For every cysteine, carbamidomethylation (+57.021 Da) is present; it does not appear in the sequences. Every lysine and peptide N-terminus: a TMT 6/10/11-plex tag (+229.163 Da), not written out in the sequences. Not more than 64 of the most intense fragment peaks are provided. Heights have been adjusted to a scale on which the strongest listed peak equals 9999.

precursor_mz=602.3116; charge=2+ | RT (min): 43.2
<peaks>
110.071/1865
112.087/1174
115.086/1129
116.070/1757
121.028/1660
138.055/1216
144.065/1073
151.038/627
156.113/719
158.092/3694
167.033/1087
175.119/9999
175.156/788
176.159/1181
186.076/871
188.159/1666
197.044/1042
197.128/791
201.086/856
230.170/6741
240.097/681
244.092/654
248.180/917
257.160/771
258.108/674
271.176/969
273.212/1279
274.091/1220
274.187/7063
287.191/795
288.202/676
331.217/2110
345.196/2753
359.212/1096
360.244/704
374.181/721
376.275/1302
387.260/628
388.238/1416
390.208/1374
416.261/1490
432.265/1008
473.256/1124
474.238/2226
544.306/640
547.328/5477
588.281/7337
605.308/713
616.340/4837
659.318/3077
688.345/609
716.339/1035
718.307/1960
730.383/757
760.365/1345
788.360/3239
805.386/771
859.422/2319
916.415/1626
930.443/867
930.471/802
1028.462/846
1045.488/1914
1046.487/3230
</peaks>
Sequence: EDNQVDVR - 99%
Theoretical neutral mass: 1202.6094 Da
Precursor error: -0.6 ppm
Matched intensity: 43%
Protein match: Zinc finger MYND domain-containing protein 11 (ZMYND11, Q15326)
Species: Homo sapiens
Observed mass: 1202.609 Da
Order taken from the database: V5-D6
Peak labels: 112.087: imm R-NH3, 158.092: y1-NH3, 175.119: y1, 230.170: tag ion, 257.160: y2-NH3, 274.187: y2, 331.217: a1, 359.212: b1, 474.238: b2, 588.281: b3, 616.340: y5, 688.345: a4, 716.339: b4, 730.383: y6, 930.443: b6

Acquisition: Sample organism: Homo sapiens. Conditions of this sample: strain: KKU-100; material: biliary tract cancer cells; extract: whole proteome. Peptides were produced with trypsin as the protease. Instrument | Q Exactive.